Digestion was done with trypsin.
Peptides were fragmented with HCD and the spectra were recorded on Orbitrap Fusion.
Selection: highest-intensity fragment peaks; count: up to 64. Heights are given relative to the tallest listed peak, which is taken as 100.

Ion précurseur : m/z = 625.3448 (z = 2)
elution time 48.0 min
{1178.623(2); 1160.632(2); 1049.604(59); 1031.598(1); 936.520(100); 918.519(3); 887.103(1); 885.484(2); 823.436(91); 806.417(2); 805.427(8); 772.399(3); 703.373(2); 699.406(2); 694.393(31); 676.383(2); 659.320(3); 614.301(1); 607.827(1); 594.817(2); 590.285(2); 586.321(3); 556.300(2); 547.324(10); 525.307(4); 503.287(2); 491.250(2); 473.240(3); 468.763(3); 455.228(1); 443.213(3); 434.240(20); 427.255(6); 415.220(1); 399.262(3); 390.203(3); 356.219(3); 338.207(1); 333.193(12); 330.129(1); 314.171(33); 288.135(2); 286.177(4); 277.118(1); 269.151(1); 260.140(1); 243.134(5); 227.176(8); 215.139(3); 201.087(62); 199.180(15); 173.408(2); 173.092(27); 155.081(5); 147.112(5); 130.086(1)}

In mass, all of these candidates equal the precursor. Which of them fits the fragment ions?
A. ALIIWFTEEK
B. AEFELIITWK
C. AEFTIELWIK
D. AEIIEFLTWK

AEIIEFLTWK, choice D.

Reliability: high, 99%
Interpreted peaks: 147.112 [y1+]; 333.193 [y2+]; 434.240 [y3+]; 547.324 [y4+]; 694.393 [y5+]; 823.436 [y6+]; 936.520 [y7+]; 468.763 [y7++]; 1049.604 [y8+]; 525.307 [y8++]; 201.087 [b2+]; 314.171 [b3+]; 427.255 [b4+]; 556.300 [b5+]; 703.373 [b6+]; 130.086 [y1-NH3+]; 676.383 [y5-H2O+]; 805.427 [y6-H2O+]; 806.417 [y6-NH3+]; 1031.598 [y8-H2O+]; 1160.632 [y9-H2O+]; 173.092 [a2+]; 286.177 [a3+]; 399.262 [a4+]; 199.180 [internal II-CO]; 215.139 [internal LT]; 227.176 [internal II]; 243.134 [internal EI]; 260.140 [internal TW-CO]; 277.118 [internal EF]; 288.135 [internal TW]; 338.207 [internal EII-H2O]; 356.219 [internal EII]; 390.203 [internal IEF]; 491.250 [internal EFLT]; 503.287 [internal IIEF]